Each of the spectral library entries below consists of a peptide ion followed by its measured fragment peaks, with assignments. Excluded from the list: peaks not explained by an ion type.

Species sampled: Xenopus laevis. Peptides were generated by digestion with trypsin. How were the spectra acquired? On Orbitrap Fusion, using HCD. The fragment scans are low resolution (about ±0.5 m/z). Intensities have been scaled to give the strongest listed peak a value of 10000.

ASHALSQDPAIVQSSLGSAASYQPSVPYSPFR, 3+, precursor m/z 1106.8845
136.1 → 777 imm Y
367.2 → 1168 b4
419.2 → 1129 y3
454.1 → 506 b9^2
462.1 → 508 b5-18
480.1 → 1514 b5
489.6 → 1143 b10^2
506.3 → 556 y4
546.2 → 600 b11^2
567.2 → 915 b6
766.3 → 10000 y6
767.3 → 5591 y6 13C
794.8 → 911 b16-17^2 or b16-18^2
810.2 → 3025 b8
811.3 → 1522 b8 13C
865.3 → 659 y7
952.4 → 537 y8
978.4 → 1427 b10
979.4 → 620 b10 13C
1049.4 → 7769 y9
1050.4 → 5659 y9 13C
1091.4 → 3083 b11
1092.4 → 1677 b11 13C
1177.6 → 2607 y10
1178.5 → 1364 y10 13C
1190.5 → 1755 b12
1191.5 → 991 b12 13C
1340.6 → 1232 y11
1427.6 → 1694 y12
1428.5 → 1837 y12 13C
1498.6 → 1154 y13
1499.7 → 1250 b30^2
1551.6 → 328 y14-18
1569.6 → 748 y14
1570.6 → 367 y14 13C
1605.6 → 237 b16
1656.7 → 223 y15
1662.8 → 258 b17
1713.6 → 491 y16
Reliability: 99%

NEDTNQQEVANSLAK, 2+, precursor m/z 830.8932
129.0 → 3341 y1-18
147.0 → 3117 y1
200.1 → 1323 y2-18
216.1 → 3658 a2
218.1 → 4621 y2
226.0 → 2846 b2-18
244.1 → 5468 b2
331.1 → 2864 a3 or y3
359.1 → 2351 b3
418.1 → 2134 y4
532.3 → 1823 y5
603.4 → 10000 y6
685.2 → 2294 b6-17
702.3 → 4967 b6
813.3 → 4650 b7-17
942.4 → 4013 b8-17 or y9-17
959.4 → 3923 b8
960.4 → 1645 b8 13C
1087.5 → 3156 y10
1088.5 → 2744 y10 13C
1184.6 → 1203 y11-17
1201.6 → 1358 y11
1302.6 → 663 y12
Reliability: 99%

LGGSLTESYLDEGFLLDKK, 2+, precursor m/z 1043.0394
136.1 → 5658 imm Y
147.0 → 10000 y1
275.2 → 5745 y2
315.2 → 5083 b4
390.1 → 4925 y3
503.3 → 5228 y4
529.2 → 4698 b6
616.2 → 4209 y5
658.3 → 4450 b7
820.4 → 7504 y7
949.5 → 8146 y8
1033.7 → 9652 prec-18^2
1064.3 → 7595 y9
1340.6 → 8088 y11
1341.6 → 7562 y11 13C
1427.7 → 6709 y12
1556.6 → 3017 y13
1657.7 → 7007 y14
1658.8 → 5840 y14 13C
Reliability: 99%